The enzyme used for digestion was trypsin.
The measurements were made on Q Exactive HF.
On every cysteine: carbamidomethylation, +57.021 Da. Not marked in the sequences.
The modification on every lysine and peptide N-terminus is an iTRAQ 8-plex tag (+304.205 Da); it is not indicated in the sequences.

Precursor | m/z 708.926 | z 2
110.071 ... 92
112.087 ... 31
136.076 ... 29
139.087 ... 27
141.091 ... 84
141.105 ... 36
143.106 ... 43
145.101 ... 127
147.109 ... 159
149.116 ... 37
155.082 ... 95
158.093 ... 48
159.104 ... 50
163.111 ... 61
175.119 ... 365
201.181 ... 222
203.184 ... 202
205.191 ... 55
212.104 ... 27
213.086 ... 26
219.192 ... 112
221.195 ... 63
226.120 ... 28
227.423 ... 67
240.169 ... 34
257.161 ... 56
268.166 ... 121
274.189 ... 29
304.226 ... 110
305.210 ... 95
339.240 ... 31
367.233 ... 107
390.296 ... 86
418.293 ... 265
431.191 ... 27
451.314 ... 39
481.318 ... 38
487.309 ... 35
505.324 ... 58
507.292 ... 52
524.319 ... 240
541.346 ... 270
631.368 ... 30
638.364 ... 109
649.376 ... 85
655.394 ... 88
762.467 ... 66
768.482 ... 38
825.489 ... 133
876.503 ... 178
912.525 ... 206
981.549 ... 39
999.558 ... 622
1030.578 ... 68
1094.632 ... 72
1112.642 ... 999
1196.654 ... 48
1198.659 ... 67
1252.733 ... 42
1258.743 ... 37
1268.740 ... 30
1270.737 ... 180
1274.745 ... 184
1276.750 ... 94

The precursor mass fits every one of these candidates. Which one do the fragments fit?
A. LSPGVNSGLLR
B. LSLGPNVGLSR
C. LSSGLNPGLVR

Answer C: LSSGLNPGLVR. Matched fragment ions of the b and y series: 5 for A, 5 for B and 14 for C.

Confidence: 99%
Labelled peaks:
ion	m/z
y1 +R	175.119
y2 +V	274.189
y5 +PGL	541.346
y6 +N	655.394
y7 +L	768.482
y8 +G	825.489
y9 +S	912.525
y10 +S	999.558
b1 +L	418.293
b2 +S	505.324
b4 +SG	649.376
b5 +L	762.467
b6 +N	876.503
b8 +PG	1030.578
y1-NH3	158.093
y2-NH3	257.161
y5-NH3	524.319
y6-NH3	638.364
y10-H2O	981.549
b2-H2O	487.309
b4-H2O	631.368
a1	390.296
internal PG	155.082
internal NP	212.104
internal PGL	268.166
internal PGLV	367.233
imm. R-NH3	112.087
cleaved tag	305.210